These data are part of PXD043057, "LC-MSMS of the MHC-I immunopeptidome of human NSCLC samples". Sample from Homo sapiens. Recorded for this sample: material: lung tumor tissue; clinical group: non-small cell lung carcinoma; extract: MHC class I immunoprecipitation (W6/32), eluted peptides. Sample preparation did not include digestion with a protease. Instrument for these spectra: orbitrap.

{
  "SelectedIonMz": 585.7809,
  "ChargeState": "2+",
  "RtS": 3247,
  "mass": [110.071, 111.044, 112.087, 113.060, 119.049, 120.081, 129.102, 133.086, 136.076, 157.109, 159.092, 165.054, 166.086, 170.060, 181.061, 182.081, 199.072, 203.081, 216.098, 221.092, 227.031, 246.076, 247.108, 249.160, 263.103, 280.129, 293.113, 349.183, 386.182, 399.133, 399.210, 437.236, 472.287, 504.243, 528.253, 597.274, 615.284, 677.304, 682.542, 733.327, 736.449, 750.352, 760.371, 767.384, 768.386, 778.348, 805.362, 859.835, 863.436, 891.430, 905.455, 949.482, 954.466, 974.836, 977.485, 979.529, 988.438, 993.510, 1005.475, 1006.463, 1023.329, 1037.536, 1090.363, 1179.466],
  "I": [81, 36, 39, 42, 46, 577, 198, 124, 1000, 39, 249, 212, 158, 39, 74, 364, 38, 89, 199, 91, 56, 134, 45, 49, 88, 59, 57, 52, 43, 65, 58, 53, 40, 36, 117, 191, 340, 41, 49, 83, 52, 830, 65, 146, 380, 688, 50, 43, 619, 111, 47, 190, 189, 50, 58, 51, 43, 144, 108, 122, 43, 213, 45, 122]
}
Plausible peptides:
1. RQNESYLNF, near certain
Elemental formula: C51H75N15O17
Error: +0.6 ppm
Bonds covered: 6 of 8
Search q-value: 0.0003
Source protein: NADPH oxidase 2 (CYBB, P04839)
Protein positions: 147-155
Order not shown by the fragments: R1-N3
Interpreted peaks: 112.087: imm R-NH3; 120.081: imm F; 136.076: imm Y; 166.086: y1; 263.103: y2-NH3; 280.129: y2; 399.210: b3; 528.253: b4; 597.274: b5-H2O; 615.284: b5; 750.352: a6; 778.348: b6; 863.436: a7; 891.430: b7; 977.485: a8; 1005.475: b8